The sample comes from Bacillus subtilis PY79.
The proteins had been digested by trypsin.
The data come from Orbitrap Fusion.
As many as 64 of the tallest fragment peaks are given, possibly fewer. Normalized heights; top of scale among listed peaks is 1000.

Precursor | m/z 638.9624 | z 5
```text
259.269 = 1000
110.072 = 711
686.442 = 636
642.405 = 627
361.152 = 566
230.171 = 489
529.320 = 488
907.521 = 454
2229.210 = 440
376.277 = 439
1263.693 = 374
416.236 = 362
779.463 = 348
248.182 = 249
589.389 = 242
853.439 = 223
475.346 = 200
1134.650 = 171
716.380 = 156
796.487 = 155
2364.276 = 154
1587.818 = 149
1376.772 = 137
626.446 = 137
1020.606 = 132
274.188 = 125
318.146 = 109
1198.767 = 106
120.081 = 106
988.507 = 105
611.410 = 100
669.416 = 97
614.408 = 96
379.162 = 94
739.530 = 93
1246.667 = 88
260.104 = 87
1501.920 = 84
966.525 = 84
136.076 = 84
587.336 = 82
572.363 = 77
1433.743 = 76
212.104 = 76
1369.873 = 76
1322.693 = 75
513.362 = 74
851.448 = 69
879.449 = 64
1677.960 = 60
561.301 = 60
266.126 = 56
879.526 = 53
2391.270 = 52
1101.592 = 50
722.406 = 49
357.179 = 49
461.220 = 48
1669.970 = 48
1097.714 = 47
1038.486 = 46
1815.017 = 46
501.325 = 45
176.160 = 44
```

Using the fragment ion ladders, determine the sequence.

The precursor at m/z 638.9624, charge 5+, has a neutral mass of 3189.776 Da.

Here is the y series, read from the C-terminus and starting from water plus a proton (19.018):
y1 376.277: +357.259 = K(+229.16)
y2 475.346: +99.069 = V
y3 589.389: +114.043 = N
y4 686.442: +97.053 = P
y? 1677.960: +991.518 = residues left unassigned
y? 1815.017: +137.057 = H
Going from the last y ion to the whole peptide (MH+): 1375.77 = residues left unassigned

b ladder (N-terminus first), start = proton (1.007):
b? 416.236: +415.229 = tentatively W, or A + D, or E + G, after taking off the terminal +229.16, order unknown
b? 529.320: +113.084 = L/I
b? 642.405: +113.085 = L/I
b? 779.463: +137.058 = H
b? 907.521: +128.058 = Q
b? 1020.606: +113.085 = L/I
b? 1134.650: +114.044 = N
b? 1263.693: +129.043 = E
b? 1376.772: +113.079 = L/I
b? 2229.210: +852.438 = residues left unassigned

b 2229.210 plus y 1677.960 differs from the neutral mass plus two protons by 715.38 = residues left unassigned
b 2229.210 plus y 686.442 differs from the neutral mass plus two protons by 276.14 = tentatively L/I + Y, order unknown

Partial sequence: (415.229 Da)LLHQLNELH(715.38 Da)(276.14 Da)PNVK(tmt). Each L may be isoleucine.

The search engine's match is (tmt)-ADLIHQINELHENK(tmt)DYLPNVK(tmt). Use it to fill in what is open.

Gap 415.229 -> (tmt)-AD (415.227)
Gap 715.38 -> ENK(tmt)D (715.370)
Gap 276.14 -> YL (276.147)
Total: 3189.775 Da calculated, 3189.776 Da from the precursor.

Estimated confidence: secure
Peaks accounted for: 376.277 y1; 475.346 y2; 589.389 y3; 686.442 y4; 1677.960 y10; 1815.017 y11; 416.236 b2; 529.320 b3; 642.405 b4; 779.463 b5; 907.521 b6; 1020.606 b7; 1134.650 b8; 1263.693 b9; 1376.772 b10; 2229.210 b15; 572.363 y3-17; 669.416 y4-17; 1246.667 b9-17; 501.325 a3; 614.408 a4; 879.526 a6; 212.104 int(PN); 266.126 int(HQ); 357.179 int(INE); 587.336 int(NK(tmt)D); 716.380 int(ENK(tmt)D); 110.072 imm(H); 136.076 imm(Y); 230.171 whole tag